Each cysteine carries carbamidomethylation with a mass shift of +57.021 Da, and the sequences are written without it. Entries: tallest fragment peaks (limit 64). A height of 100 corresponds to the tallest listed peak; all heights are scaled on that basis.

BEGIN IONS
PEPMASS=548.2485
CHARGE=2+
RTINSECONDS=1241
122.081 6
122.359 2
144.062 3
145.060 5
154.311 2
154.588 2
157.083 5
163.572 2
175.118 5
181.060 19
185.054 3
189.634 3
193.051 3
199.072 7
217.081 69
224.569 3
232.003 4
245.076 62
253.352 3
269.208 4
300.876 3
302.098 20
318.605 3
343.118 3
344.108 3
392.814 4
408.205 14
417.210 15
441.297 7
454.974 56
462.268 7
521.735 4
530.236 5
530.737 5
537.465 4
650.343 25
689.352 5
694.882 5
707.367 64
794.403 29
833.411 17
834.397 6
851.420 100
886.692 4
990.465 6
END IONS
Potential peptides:
1. DEGSGTSTSVR: near certain, 99%
Calculated monoisotopic mass: 1094.4840 Da; Intensity explained: 69%; Source protein: Serine-rich single-pass membrane protein 1 (SSMEM1, Q8WWF3); Residues: 68-78; Protein's organism: Homo sapiens
Explained peaks: {"y1+ +R": 175.118, "y4+ +TSV": 462.268, "y6+ +TS": 650.343, "y7+ +G": 707.367, "y8+ +S": 794.403, "y9+ +G": 851.420, "b2+ +DE": 245.076, "b3+ +G": 302.098, "y7-H2O+": 689.352, "y9-H2O+": 833.411, "y9-NH3+": 834.397, "y9-H2O++": 417.210, "a2+": 217.081, "internal GS": 145.060}

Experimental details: Source organism: Homo sapiens. Cleaved with trypsin. Note that fragmentation was by HCD.